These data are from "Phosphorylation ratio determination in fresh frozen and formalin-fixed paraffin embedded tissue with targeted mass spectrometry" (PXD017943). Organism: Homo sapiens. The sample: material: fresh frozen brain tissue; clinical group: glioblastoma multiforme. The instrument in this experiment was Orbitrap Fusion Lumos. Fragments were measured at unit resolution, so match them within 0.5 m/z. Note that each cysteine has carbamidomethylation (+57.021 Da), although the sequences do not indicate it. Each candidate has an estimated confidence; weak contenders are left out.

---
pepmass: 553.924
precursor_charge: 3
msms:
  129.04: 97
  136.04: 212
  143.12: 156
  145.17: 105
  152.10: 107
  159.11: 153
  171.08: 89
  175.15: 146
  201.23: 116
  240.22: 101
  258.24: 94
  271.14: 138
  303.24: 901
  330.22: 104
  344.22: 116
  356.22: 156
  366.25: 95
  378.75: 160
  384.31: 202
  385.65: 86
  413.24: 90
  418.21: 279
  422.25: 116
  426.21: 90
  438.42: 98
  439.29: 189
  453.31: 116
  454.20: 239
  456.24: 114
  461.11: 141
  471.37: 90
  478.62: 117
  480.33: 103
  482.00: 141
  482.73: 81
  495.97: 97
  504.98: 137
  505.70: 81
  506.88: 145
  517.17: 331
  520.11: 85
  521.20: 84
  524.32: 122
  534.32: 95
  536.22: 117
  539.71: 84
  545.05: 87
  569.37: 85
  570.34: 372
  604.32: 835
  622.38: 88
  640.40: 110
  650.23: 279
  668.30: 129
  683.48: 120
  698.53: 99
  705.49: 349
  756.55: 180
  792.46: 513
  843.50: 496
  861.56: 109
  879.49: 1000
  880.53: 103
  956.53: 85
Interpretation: SGS(ph)GISVISSTSVDQR
Certainty: 65%
Alternative assignments: S(ph)GSGISVISSTSVDQR [30%]
The doubt is over which residue is modified.
From protein: Intersectin-1 (ITSN1, Q15811)
What each peak is, assuming the first:
mz,ion
145.17,b2+
152.10,y2++
175.15,y1+
271.14,b4-H3PO4+
303.24,y2+
384.31,b5-H3PO4+
418.21,y3+
454.20,a5+
517.17,y4+
570.34,b7-H3PO4+
604.32,y5+
668.30,b7+
705.49,y6+
792.46,y7+
879.49,y8+
880.53,y8+ iso1